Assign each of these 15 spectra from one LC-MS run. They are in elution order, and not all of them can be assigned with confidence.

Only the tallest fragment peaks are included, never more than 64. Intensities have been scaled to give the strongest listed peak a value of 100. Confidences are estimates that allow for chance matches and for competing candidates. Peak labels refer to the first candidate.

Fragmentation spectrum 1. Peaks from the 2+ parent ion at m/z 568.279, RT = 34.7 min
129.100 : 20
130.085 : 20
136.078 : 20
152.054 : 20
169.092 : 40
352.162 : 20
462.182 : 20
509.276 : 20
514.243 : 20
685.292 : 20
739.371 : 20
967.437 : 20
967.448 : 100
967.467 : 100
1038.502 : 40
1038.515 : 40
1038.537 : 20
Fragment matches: y10 at 967.448, y11 at 1038.502, y1-NH3 at 130.085, immonium Y at 136.078, y5 at 509.276, y7 at 739.371
Proposed peptide: PAGGNETAGAYK (prob. 0.90)

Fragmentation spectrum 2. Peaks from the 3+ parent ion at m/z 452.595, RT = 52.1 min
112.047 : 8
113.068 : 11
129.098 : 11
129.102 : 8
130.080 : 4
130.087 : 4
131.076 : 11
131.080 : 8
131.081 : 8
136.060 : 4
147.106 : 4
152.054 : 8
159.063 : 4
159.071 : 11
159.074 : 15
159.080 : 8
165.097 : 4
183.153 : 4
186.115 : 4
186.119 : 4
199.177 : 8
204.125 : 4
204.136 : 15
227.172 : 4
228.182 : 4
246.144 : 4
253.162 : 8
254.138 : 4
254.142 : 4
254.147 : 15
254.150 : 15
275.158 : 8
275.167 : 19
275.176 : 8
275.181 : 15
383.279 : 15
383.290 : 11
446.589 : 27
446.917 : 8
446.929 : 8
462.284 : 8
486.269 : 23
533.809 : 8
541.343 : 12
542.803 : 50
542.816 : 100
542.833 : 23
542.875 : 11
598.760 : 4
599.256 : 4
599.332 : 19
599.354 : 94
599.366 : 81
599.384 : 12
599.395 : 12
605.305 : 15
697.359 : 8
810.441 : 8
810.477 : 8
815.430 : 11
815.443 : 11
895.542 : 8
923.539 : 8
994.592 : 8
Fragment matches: y11²⁺ at 599.354, y10²⁺ at 542.803, prec-H2O³⁺ at 446.589, y9²⁺ at 486.269, y3 at 275.167, b2 at 159.074, y2 at 204.136, b3-H2O at 254.150, int LLR at 383.279, b5 at 541.343, y8 at 815.430, y1-H2O at 129.102, a2 at 131.081, prec-NH3³⁺ at 446.917, y10-H2O²⁺ at 533.809, y1-NH3 at 130.087
Proposed peptide: GTLLRPLNSEAGK (prob. 0.99)

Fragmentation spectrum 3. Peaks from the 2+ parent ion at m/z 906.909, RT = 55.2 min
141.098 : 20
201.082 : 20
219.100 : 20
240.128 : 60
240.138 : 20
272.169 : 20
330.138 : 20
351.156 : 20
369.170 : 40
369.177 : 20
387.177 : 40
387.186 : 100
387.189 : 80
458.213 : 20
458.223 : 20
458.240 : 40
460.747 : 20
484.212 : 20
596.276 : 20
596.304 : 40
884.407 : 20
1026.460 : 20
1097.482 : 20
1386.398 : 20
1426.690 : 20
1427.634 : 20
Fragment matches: y4 at 387.186, y2 at 219.100, b3 at 240.138, b4 at 369.177, y5 at 458.223, b5 at 484.212, b11 at 1026.460, b12 at 1097.482
Proposed peptide: PAAEDAEAEAAAEEAPAAE (prob. 0.90)

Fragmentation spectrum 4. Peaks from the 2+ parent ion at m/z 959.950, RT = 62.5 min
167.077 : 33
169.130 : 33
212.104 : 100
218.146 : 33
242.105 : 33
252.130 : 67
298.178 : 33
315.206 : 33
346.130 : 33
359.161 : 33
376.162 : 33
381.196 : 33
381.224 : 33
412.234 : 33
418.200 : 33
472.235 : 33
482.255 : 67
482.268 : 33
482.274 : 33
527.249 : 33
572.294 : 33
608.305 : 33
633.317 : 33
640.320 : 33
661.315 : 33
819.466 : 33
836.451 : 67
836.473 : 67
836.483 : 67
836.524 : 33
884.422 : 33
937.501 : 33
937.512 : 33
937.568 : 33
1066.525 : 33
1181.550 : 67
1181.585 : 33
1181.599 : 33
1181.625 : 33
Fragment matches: b3-H2O at 212.104, y4 at 482.255, y8 at 836.451, y2 at 218.146, b5 at 472.235, y6 at 640.320, y9 at 937.501, y10 at 1066.525, y11 at 1181.585
Proposed peptide: ASALES(+79.97)VDETPVSATYAK (prob. 0.85)

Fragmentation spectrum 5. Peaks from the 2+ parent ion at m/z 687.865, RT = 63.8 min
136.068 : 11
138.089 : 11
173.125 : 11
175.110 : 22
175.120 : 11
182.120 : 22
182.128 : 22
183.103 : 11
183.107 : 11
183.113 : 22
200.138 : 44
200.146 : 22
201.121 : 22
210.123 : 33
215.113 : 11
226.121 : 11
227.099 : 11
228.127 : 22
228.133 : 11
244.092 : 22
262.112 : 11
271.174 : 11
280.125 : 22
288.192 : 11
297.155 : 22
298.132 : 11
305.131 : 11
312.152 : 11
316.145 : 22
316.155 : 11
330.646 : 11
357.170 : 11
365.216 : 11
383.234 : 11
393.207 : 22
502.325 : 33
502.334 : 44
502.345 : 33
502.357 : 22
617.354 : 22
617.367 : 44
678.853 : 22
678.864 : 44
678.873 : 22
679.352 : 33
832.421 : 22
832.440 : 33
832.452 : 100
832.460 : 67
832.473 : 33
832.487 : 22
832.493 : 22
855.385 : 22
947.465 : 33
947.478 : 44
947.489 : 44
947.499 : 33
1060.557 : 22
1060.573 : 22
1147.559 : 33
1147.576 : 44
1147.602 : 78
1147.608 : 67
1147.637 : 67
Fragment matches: y7 at 832.452, y10 at 1147.602, a2 at 200.138, y4 at 502.334, y5 at 617.367, prec-H2O²⁺ at 678.864, y8 at 947.478, b2-H2O at 210.123, prec-NH3²⁺ at 679.352, b3-H2O at 297.155, b8-H2O at 855.385, y9 at 1060.557, y1 at 175.120, b2 at 228.133, y2-NH3 at 271.174
Proposed peptide: QVSLDSQDLTIR (prob. 0.99)

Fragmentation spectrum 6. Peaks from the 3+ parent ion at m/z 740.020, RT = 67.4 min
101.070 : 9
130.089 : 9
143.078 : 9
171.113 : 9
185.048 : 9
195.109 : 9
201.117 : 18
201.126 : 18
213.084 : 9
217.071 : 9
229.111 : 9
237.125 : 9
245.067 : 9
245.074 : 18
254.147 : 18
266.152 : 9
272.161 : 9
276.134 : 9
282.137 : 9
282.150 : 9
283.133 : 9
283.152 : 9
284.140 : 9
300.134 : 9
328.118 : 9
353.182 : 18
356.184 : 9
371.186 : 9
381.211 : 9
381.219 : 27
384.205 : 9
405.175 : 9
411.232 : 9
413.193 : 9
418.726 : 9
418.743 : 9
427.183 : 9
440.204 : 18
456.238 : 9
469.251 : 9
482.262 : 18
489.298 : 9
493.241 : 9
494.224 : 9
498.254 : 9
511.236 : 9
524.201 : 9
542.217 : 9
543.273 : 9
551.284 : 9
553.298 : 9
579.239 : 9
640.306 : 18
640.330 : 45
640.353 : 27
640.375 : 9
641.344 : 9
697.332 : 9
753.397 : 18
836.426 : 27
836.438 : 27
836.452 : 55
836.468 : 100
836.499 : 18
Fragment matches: y8 at 836.452, y6 at 640.330, a2 at 201.126, b4-H2O at 353.182, y4 at 482.262, y1-NH3 at 130.089, a3 at 272.161, b3-H2O at 282.150, b4 at 371.186, y3 at 381.211, y8²⁺ at 418.726, y9²⁺ at 469.251, y5 at 553.298
Proposed peptide: EVAASALES(+79.97)VDETPVSATYAK (prob. 0.60); alternatively EVAAS(+79.97)ALESVDETPVSATYAK (prob. 0.20); alternatively EVAASALESVDET(+79.97)PVSATYAK (prob. 0.10)
These differ only in where the modification sits.

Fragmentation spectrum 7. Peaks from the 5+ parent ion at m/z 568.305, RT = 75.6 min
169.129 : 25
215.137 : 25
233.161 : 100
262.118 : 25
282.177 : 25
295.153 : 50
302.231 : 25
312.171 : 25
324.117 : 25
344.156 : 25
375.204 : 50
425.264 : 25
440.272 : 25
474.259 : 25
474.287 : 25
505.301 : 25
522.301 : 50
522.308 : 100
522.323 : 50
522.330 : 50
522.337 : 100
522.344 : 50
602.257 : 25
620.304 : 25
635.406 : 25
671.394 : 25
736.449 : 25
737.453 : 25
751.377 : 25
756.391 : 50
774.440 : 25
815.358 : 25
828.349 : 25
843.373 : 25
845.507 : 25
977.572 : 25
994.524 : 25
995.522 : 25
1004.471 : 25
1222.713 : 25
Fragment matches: a2 at 233.161, y4 at 522.308, y2-NH3 at 295.153, b3 at 375.204, b7-NH3 at 756.391, y3 at 425.264, y5 at 635.406, y6 at 736.449, y6 iso1 at 737.453, y8 at 994.524, y8 iso1 at 995.522
Proposed peptide: IFNVLGEPVDNM(+15.99)GNVKVEETLPIHR at M+1 (prob. 0.70); alternatively IFNVLGEPVDN(+0.98)M(+15.99)GNVKVEETLPIHR (prob. 0.10); alternatively IFNVLGEPVDNM(+15.99)GN(+0.98)VKVEETLPIHR (prob. 0.10)
Deamidation and a 13C precursor both add about 1 Da.

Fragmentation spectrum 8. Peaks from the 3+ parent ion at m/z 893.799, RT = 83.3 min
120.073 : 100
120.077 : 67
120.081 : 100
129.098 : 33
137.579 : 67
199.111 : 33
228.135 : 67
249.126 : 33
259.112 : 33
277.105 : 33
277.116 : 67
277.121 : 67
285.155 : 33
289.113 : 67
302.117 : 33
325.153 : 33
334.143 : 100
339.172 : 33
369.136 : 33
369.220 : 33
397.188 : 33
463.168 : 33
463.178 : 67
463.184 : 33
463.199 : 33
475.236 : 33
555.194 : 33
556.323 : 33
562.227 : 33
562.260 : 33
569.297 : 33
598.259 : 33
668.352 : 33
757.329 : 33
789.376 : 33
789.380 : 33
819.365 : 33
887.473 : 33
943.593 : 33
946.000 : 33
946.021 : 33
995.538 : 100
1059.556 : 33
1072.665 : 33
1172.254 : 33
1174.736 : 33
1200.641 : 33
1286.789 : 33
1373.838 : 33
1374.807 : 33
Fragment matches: immonium F at 120.081, b3 at 334.143, y19²⁺ at 995.538, int ANV at 285.155, b4 at 463.184, b5 at 562.260, b7 at 789.376, y9 at 943.593, y18²⁺ at 946.000, y20²⁺ at 1059.556, y12 at 1286.789
Proposed peptide: DAFEVQVPSM(+15.99)GESITEGTIANVLKK (prob. 0.90)

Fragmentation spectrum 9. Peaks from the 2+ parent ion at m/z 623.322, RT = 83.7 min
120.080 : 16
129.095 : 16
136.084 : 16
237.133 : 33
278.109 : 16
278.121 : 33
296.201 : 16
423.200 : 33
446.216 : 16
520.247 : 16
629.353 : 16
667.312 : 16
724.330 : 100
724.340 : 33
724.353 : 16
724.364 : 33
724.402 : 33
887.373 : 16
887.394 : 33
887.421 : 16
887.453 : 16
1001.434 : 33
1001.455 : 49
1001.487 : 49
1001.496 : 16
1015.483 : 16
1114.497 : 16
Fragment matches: b9 at 1001.455, b2 at 237.133, b4 at 423.200, b7 at 724.340, b8 at 887.394, immonium F at 120.080, b5 at 520.247, b6 at 667.312
Proposed peptide: HVADPFGYNLL (prob. 0.99)

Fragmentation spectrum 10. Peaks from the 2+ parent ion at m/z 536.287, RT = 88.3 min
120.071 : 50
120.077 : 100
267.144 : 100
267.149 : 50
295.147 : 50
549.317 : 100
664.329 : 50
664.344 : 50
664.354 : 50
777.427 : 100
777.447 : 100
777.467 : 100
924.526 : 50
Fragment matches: y4 at 549.317, y6 at 777.427, a2 at 267.149, b2 at 295.147, y5 at 664.344
Proposed peptide: FFIDNIFR (prob. 0.90)

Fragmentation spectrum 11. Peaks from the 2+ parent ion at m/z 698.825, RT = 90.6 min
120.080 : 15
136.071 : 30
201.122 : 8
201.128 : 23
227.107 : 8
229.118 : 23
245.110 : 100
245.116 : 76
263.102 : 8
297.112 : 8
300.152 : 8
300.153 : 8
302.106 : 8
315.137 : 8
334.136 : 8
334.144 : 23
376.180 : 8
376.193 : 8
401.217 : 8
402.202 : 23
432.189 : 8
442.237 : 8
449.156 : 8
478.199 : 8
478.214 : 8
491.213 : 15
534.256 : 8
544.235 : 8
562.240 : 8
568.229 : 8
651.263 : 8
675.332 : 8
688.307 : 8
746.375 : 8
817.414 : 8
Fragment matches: y2 at 245.116, b2 at 229.118, immonium F at 120.080, b4 at 491.213, a2 at 201.122, y2-H2O at 227.107, b3 at 376.193, a5 at 534.256, b5-H2O at 544.235, b5 at 562.240, y6 at 651.263, b6 at 675.332, b7 at 746.375, b8 at 817.414
Proposed peptide: DLFDAIAAGDYPE (prob. 0.99)

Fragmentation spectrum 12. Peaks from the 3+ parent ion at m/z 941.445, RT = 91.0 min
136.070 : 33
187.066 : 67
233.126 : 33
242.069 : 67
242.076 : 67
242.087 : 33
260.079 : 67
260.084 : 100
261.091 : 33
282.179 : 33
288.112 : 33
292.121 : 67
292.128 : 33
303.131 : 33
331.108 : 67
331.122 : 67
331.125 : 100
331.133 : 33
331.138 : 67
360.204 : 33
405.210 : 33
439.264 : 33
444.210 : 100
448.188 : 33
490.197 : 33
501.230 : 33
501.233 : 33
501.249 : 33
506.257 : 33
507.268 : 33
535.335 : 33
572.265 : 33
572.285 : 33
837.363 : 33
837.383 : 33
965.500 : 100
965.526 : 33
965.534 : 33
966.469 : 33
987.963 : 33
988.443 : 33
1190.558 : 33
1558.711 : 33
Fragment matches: b2 at 260.084, b3 at 331.125, b4 at 444.210, y8 at 965.500, b2-H2O at 242.076, int GAY at 292.128, a3 at 303.131, b5 at 501.230, b6 at 572.265, y14²⁺ at 837.363, y7 at 837.383, y13 at 1558.711
Proposed peptide: (+43.01)-TDALGAYLLTSDADEYDKPFMTGER (prob. 0.40)

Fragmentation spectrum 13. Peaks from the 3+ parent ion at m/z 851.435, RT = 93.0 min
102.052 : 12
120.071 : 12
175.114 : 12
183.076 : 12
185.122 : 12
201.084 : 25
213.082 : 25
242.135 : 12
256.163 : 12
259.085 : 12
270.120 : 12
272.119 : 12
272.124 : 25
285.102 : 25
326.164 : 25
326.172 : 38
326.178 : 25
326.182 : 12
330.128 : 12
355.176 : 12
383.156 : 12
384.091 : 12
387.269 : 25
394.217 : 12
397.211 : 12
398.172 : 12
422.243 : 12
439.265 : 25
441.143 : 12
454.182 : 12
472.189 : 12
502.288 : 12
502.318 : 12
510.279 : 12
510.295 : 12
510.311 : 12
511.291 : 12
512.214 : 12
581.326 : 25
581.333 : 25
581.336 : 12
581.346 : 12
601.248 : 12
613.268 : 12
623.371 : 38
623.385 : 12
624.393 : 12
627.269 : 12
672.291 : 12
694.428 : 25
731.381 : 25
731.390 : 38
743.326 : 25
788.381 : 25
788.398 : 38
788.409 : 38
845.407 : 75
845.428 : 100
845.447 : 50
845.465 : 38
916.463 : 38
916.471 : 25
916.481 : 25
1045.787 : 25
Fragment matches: prec-H2O³⁺ at 845.428, y9 at 845.407, b6 at 623.371, y8 at 788.398, y10 at 916.463, y3 at 387.269, b7 at 694.428, y7 at 731.381, b4 at 397.211, b5 at 510.295
Proposed peptide: ALPDLLAAAEAEEAAAEAGGGGDDVIR (prob. 0.90)

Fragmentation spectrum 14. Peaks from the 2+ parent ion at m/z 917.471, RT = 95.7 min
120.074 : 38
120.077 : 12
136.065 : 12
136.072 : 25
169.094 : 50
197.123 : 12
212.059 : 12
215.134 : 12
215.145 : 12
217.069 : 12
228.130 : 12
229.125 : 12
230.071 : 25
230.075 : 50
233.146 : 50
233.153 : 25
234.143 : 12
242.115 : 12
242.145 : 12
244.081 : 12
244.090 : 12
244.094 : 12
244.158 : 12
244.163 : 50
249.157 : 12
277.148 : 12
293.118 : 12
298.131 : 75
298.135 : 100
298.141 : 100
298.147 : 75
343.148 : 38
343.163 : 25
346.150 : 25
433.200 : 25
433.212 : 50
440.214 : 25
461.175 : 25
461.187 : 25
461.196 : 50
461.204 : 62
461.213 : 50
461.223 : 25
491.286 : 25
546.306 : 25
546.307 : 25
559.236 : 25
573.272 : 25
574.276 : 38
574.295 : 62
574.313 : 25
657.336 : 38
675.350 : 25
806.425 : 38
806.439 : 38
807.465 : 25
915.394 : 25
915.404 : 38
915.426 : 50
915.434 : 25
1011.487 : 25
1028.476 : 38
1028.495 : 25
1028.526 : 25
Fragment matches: b2 at 230.075, y7 at 806.425, b8 at 915.404, y2 at 233.153, b3 at 343.163, y4-H2O at 491.286, b5 at 559.236, b9 at 1028.495
Proposed peptide: DNIDTDQIIPAEYLTL (prob. 0.70)

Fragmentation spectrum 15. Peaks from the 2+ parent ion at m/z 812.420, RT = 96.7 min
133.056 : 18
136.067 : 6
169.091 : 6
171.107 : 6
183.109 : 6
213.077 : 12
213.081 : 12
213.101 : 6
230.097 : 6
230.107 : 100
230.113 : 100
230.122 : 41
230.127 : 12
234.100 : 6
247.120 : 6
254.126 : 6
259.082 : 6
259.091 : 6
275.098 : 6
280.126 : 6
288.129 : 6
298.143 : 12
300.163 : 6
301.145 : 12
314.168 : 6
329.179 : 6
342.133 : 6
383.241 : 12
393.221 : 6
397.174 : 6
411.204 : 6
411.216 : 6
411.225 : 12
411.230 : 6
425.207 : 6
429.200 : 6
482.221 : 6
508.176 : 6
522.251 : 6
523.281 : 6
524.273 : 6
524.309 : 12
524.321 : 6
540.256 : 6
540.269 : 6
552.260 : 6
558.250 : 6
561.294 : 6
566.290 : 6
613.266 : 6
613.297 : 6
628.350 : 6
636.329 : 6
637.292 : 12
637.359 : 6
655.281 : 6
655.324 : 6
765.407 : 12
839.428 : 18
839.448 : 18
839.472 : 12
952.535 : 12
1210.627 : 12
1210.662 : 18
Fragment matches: y2 at 230.113, b8 at 839.428, int PEA at 298.143, b4 at 411.225, b5 at 524.309, int ALED at 429.200, int PEALE at 540.269
Proposed peptide: LPEALEDAIEELAPN (prob. 0.75)

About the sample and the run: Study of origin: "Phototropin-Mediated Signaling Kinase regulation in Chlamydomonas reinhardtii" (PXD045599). The sample material stems from Chlamydomonas reinhardtii. Protease for the digest: trypsin. MS used: TripleTOF 5600.